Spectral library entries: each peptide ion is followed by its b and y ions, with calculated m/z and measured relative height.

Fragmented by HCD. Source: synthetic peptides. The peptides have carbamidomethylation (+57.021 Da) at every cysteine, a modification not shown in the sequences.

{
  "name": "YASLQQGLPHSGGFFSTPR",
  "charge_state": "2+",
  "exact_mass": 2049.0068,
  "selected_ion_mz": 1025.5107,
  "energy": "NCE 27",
  "mass_to_charge": [1189.57, 1359.68, 861.45, 955.46, 908.46, 272.17, 868.43, 1487.74, 322.14, 563.28, 808.40, 1095.56, 460.25, 691.34, 748.36, 1092.52, 1302.66, 607.32, 864.94, 1182.59, 373.22, 595.29, 680.34, 744.37, 1615.80, 175.12, 235.11, 435.22, 754.39, 811.41, 943.98, 1239.61, 1443.70, 1677.80, 1778.85],
  "RelativeIntensity": [999, 160, 140, 130, 120, 100, 90, 80, 70, 60, 60, 60, 50, 50, 50, 50, 50, 40, 40, 40, 30, 30, 30, 30, 30, 20, 20, 20, 20, 20, 20, 20, 20, 20, 10],
  "assignment": ["y11", "y13", "b8", "y9", "y17^2+", "y2", "y8", "y14", "b3", "b5", "y15^2+", "b10", "y4", "b6", "b7", "y10", "y12", "y5", "y16^2+", "b11", "y3", "y11^2+", "y13^2+", "y14^2+", "y15", "y1", "b2", "b4", "y6", "y7", "y18^2+", "b12", "b14", "b16", "b17"]
}

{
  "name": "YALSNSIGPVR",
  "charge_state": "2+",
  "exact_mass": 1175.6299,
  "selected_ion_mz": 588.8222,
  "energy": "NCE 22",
  "mass_to_charge": [235.11, 428.26, 829.45, 471.77, 942.54, 742.42, 348.19, 541.35, 628.38, 371.24, 435.22, 175.12, 1013.57, 507.29, 636.30, 549.27, 749.38, 806.40, 415.23, 1002.53, 371.71],
  "RelativeIntensity": [999, 819, 759, 609, 529, 340, 310, 280, 280, 190, 130, 90, 90, 80, 80, 70, 70, 30, 20, 20, 10],
  "assignment": ["b2", "y4", "y8", "y9^2+", "y9", "y7", "b3", "y5", "y6", "y3", "b4", "y1", "y10", "y10^2+", "b6", "b5", "b7", "b8", "y8^2+", "b10", "y7^2+"]
}

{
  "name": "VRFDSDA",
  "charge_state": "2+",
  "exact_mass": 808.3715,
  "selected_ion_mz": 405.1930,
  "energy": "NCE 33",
  "mass_to_charge": [518.27, 720.33, 605.30, 256.18, 205.08, 403.25, 259.64, 710.31],
  "RelativeIntensity": [999, 859, 370, 240, 160, 80, 40, 40],
  "assignment": ["b4", "b6", "b5", "b2", "y2", "b3", "b4^2+", "y6"]
}

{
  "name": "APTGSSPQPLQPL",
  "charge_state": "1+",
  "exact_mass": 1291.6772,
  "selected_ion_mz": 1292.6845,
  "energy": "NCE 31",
  "mass_to_charge": [726.34, 1064.54, 567.35, 936.48, 792.46, 501.23, 357.21, 229.15, 879.49],
  "RelativeIntensity": [999, 779, 539, 350, 340, 220, 110, 100, 100],
  "assignment": ["b8", "b11", "y5", "b10", "y7", "b6", "y3", "y2", "y8"]
}

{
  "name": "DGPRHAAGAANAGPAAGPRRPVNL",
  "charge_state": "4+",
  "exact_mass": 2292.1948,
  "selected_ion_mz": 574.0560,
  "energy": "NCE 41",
  "mass_to_charge": [574.34, 381.69, 602.85, 695.39, 317.66, 638.37, 417.20, 563.27, 282.14, 730.91, 353.17, 794.94, 762.36, 246.14, 426.21, 132.10, 766.43, 830.46, 833.40, 452.72, 525.81, 634.31, 509.74, 545.26, 904.44, 454.77, 490.29, 598.37],
  "RelativeIntensity": [999, 539, 350, 350, 310, 310, 250, 250, 220, 220, 140, 140, 120, 100, 100, 90, 90, 80, 80, 60, 60, 50, 40, 40, 40, 30, 30, 30],
  "assignment": ["y11^2+", "b8^2+", "y12^2+", "y14^2+", "b6^2+", "y13^2+", "b9^2+", "b5", "b5^2+", "y15^2+", "b7^2+", "y17^2+", "b8", "y2", "b4", "y1", "y16^2+", "y18^2+", "b9", "b10^2+", "y10^2+", "b6", "b11^2+", "b12^2+", "b10", "y8^2+", "y9^2+", "y5"]
}

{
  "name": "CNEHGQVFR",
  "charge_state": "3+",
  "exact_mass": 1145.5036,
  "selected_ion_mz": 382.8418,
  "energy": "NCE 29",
  "mass_to_charge": [606.34, 322.19, 175.12, 421.26, 372.20, 493.74, 549.31, 743.39, 598.20, 275.08, 404.12, 271.09],
  "RelativeIntensity": [999, 949, 599, 589, 519, 200, 180, 160, 120, 50, 50, 40],
  "assignment": ["y5", "y2", "y1", "y3", "y6^2+", "y8^2+", "y4", "y6", "b5", "b2", "b3", "b4^2+"]
}

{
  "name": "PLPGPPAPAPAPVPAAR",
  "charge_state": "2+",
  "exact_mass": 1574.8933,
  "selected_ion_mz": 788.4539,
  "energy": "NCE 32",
  "mass_to_charge": [606.35, 683.39, 946.55, 1114.64, 778.46, 634.86, 739.93, 211.14, 414.25, 1211.69, 1365.76, 1268.71, 610.37, 1017.58, 365.22, 849.49, 175.12, 473.78, 630.36, 798.45, 389.73, 557.82],
  "RelativeIntensity": [999, 969, 490, 170, 150, 90, 80, 70, 70, 60, 60, 50, 40, 40, 30, 30, 20, 20, 20, 20, 10, 10],
  "assignment": ["y13^2+", "y15^2+", "y10", "y12", "y8", "y14^2+", "y16^2+", "b2", "y4", "y13", "y15", "y14", "y6", "y11", "b4", "y9", "y1", "y10^2+", "b7", "b9", "y8^2+", "y12^2+"]
}

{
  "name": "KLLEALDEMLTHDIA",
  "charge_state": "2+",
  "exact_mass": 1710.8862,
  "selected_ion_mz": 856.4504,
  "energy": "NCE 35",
  "mass_to_charge": [755.38, 455.22, 355.27, 556.27, 242.19, 1043.54, 484.31, 555.35, 668.43, 783.46, 1044.47, 1156.63, 1257.68, 912.50, 1157.55, 811.93, 1228.59, 669.36, 697.87, 800.40, 929.44, 1357.63, 203.14, 629.34, 1470.71],
  "RelativeIntensity": [999, 488, 232, 232, 221, 139, 128, 128, 128, 116, 116, 116, 116, 105, 105, 93, 93, 70, 70, 70, 70, 58, 23, 23, 23],
  "assignment": ["b13^2+", "y4", "b3", "y5", "b2", "b9", "b4", "b5", "b6", "b7", "y9", "b10", "b11", "b8", "y10", "b14^2+", "y11", "y6", "b12^2+", "y7", "y8", "y12", "y2", "b11^2+", "y13"]
}

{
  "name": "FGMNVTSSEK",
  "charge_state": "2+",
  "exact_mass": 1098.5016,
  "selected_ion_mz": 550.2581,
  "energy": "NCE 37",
  "mass_to_charge": [551.27, 764.38, 952.44, 205.10, 450.22, 650.34, 363.19, 147.11, 895.42, 276.16, 336.14, 549.25],
  "RelativeIntensity": [999, 589, 559, 490, 490, 410, 380, 250, 210, 170, 50, 20],
  "assignment": ["y5", "y7", "y9", "b2", "y4", "y6", "y3", "y1", "y8", "y2", "b3", "b5"]
}

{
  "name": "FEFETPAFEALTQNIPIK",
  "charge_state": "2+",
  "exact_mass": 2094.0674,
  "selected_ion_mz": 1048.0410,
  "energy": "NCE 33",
  "mass_to_charge": [277.12, 1441.80, 357.25, 813.48, 997.60, 1126.65, 1273.72, 424.19, 926.57, 584.38, 654.28, 1344.75, 1542.85, 147.11, 470.33, 553.23, 712.44, 721.41],
  "RelativeIntensity": [999, 719, 589, 270, 240, 220, 180, 170, 120, 80, 80, 80, 80, 70, 70, 70, 70, 70],
  "assignment": ["b2", "y13", "y3", "y7", "y9", "y10", "y11", "b3", "y8", "y5", "b5", "y12", "y14", "y1", "y4", "b4", "y6", "y13^2+"]
}

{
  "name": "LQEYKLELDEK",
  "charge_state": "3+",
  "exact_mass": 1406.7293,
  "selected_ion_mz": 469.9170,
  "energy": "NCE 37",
  "mass_to_charge": [276.16, 746.39, 147.11, 633.31, 504.27, 391.18, 242.15, 874.49, 437.75, 1037.55, 519.28, 583.80, 631.32, 662.35],
  "RelativeIntensity": [999, 757, 681, 515, 500, 439, 333, 257, 91, 91, 45, 15, 15, 15],
  "assignment": ["y2", "y6", "y1", "y5", "y4", "y3", "b2", "y7", "y7^2+", "y8", "y8^2+", "y9^2+", "b10^2+", "b5"]
}

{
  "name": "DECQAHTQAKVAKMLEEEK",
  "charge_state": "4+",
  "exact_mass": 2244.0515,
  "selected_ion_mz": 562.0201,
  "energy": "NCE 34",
  "mass_to_charge": [147.11, 667.67, 245.08, 778.37, 276.16, 534.24, 702.38, 752.91, 977.50, 647.32, 571.64, 906.46, 489.25, 602.83, 638.35, 547.96, 405.20, 453.73, 821.44, 856.95, 538.79, 1076.57, 405.11, 502.27, 614.32],
  "RelativeIntensity": [999, 911, 666, 456, 421, 280, 280, 280, 280, 263, 245, 245, 210, 193, 193, 175, 158, 158, 158, 158, 105, 105, 88, 88, 88],
  "assignment": ["y1", "y17^3+", "b2", "y6", "y2", "y4", "y12^2+", "y13^2+", "y8", "y5", "y15^3+", "y7", "y8^2+", "y10^2+", "y11^2+", "y14^3+", "y3", "y7^2+", "y14^2+", "y15^2+", "y9^2+", "y9", "b3", "y13^3+", "y16^3+"]
}

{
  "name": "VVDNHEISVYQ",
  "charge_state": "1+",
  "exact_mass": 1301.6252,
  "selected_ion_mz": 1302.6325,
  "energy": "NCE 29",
  "mass_to_charge": [694.32, 807.40, 894.43, 993.50, 565.27, 1156.56, 875.43, 989.47, 310.14, 1104.50, 428.21],
  "RelativeIntensity": [999, 749, 320, 310, 300, 260, 70, 60, 30, 30, 20],
  "assignment": ["b6", "b7", "b8", "b9", "b5", "b10", "y7", "y8", "y2", "y9", "b4"]
}

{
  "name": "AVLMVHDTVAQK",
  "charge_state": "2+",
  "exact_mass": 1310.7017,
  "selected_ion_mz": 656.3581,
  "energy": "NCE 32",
  "mass_to_charge": [284.20, 798.41, 171.11, 571.31, 897.48, 1028.52, 399.71, 147.11, 661.35, 514.76, 415.24, 1141.60, 449.24, 867.44, 346.21, 546.32, 1037.54, 275.17, 766.39, 966.51, 445.28, 514.31, 620.84, 651.36, 1165.60, 434.22],
  "RelativeIntensity": [999, 889, 709, 689, 519, 390, 360, 330, 320, 290, 280, 270, 240, 220, 210, 200, 180, 140, 110, 110, 80, 80, 80, 70, 60, 20],
  "assignment": ["b3", "y7", "b2", "y10^2+", "y8", "y9", "y7^2+", "y1", "y6", "y9^2+", "b4", "y10", "y8^2+", "b8", "y3", "y5", "b10", "y2", "b7", "b9", "y4", "b5", "y11^2+", "b6", "b11", "b8^2+"]
}